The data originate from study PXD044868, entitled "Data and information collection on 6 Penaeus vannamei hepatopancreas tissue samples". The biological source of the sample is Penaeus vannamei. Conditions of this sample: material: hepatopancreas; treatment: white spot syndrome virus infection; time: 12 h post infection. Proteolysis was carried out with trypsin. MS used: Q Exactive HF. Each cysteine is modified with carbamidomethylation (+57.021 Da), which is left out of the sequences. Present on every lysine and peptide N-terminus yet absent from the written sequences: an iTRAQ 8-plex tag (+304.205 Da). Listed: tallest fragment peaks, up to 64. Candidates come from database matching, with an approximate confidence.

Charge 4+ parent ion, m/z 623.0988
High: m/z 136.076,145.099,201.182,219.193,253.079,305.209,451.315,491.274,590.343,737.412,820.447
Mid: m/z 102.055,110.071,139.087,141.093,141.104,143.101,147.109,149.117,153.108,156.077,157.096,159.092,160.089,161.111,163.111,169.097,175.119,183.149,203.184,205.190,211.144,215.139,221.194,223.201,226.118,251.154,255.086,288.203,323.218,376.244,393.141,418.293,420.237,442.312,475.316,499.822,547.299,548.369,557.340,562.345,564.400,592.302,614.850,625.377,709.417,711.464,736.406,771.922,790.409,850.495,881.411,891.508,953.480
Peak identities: y1 451.315, y2++ 442.312, y3++ 499.822, y4++ 557.340, y5++ 614.850, y7++ 736.406, y8++ 771.922, y9++ 820.447, y9+++ 547.299, b1 420.237, b2 491.274, b3 590.343, b4 737.412, b5 850.495, a3 562.345, a4 709.417, PAG internal 226.118, imm. W 159.092
Assignment: DAVFIPAGWDN[Deamidated]DKK
Probability: 0.99
Mods: deamidation on N11; Chemical formula: C93[13C]21H177N26[15N]3O32; Mass error: -2.8 ppm; Intensity explained: 37%; Cleavages seen: 12 of 13; Source protein: Dynein light intermediate chain (C7M84_003976, A0A3R7QFP6); Residues: 298-311; Species: Penaeus vannamei; Measured neutral mass: 2488.366 Da